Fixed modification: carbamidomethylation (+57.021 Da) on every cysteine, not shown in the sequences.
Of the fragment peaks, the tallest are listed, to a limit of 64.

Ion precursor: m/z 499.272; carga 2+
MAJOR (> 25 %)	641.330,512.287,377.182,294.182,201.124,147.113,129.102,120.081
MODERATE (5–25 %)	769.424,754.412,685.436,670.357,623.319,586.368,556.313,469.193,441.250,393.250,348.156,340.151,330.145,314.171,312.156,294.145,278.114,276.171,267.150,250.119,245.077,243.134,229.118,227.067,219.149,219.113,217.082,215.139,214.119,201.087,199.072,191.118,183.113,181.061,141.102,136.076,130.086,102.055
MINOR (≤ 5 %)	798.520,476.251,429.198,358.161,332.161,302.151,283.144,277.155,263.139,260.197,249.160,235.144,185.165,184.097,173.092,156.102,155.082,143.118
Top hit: DLVNYVFK
P(correct): 99%
Close rivals: n/a
Mods: none
Backbone bonds with an ion: 6 of 7
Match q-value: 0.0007
Protein match: Efflux transporter, RND family, MFP subunit (HMPREF0397_1743, D5REV8)
Residues: 307-314
Measured neutral mass: 996.529 Da
Peak assignments: 147.113 [y1] | 294.182 [y2] | 393.250 [y3] | 556.313 [y4] | 670.357 [y5] | 769.424 [y6] | 229.118 [b2] | 129.102 [y1-H2O] | 130.086 [y1-NH3] | 276.171 [y2-H2O] | 277.155 [y2-NH3] | 201.124 [a2] | 214.119 [int VN] | 235.144 [int YV-CO] | 250.119 [int NY-CO] | 263.139 [int YV] | 278.114 [int NY] | 377.182 [int VNY] | 476.251 [int VNYV] | 120.081 [imm F] | 136.076 [imm Y]
Likely interfering peptide: EDIEAFFK (2+, m/z 499.75): 245.077 [b2] | 358.161 [b3] | 441.250 [y3] | 512.287 [y4] | 641.330 [y5] | 754.412 [y6]

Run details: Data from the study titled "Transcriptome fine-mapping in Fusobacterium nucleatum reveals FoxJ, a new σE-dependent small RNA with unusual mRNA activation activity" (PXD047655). Species sampled: Fusobacterium nucleatum subsp. nucleatum ATCC 23726. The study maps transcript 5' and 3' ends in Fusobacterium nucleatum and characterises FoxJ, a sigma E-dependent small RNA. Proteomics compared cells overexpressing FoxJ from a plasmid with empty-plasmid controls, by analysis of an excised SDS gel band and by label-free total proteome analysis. Recorded for this sample: strain: ATCC 23726; material: cells; genome: NZ_CP028109.1. Proteins were digested with trypsin. Spectra from Orbitrap Fusion, fragmentation method HCD.